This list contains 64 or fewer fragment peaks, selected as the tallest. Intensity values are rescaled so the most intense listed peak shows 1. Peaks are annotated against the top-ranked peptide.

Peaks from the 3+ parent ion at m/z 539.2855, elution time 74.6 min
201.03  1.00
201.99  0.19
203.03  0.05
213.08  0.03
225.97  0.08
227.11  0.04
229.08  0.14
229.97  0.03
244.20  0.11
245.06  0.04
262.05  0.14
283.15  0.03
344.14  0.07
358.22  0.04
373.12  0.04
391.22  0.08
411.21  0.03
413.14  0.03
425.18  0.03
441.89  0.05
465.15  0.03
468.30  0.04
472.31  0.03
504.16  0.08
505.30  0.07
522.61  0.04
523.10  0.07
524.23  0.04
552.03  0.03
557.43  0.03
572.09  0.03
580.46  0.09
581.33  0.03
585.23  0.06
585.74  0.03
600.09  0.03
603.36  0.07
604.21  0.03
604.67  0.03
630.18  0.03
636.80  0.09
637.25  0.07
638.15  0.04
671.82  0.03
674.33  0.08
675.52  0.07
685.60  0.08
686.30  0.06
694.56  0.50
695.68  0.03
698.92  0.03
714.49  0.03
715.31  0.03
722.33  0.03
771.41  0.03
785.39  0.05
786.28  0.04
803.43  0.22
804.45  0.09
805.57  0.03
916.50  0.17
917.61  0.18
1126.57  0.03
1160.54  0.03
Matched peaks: y2 at 262.05; y3 at 391.22; y5 at 603.36; y6 at 674.33; y7 at 803.43; y8 at 916.50; y10^2+ at 580.46; y11^2+ at 636.80; y12^2+ at 694.56; b2 at 229.08; b3 at 344.14; y2-H2O at 244.20; y3-H2O at 373.12; a2 at 201.03; y5 13C at 604.21; y7 13C at 804.45
Proposed peptides:
1) DIDLDKIEAVLEDK, probability 99%
Modified residues: none; Theoretical neutral mass: 1614.8352 Da; Matched intensity: 56%; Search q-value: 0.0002; Precursor neutral mass: 1614.835 Da

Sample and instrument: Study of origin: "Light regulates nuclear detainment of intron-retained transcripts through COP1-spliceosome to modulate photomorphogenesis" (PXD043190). The sample is from Arabidopsis thaliana. Sample conditions: genotype: DCS6 overexpression (YFP tag); treatment: immunoprecipitation bait DCS6 (YFP tag). The digestion used trypsin. Data were collected with HCD fragmentation on Orbitrap Fusion. Low-resolution MS/MS; allow 0.5 m/z on fragment masses.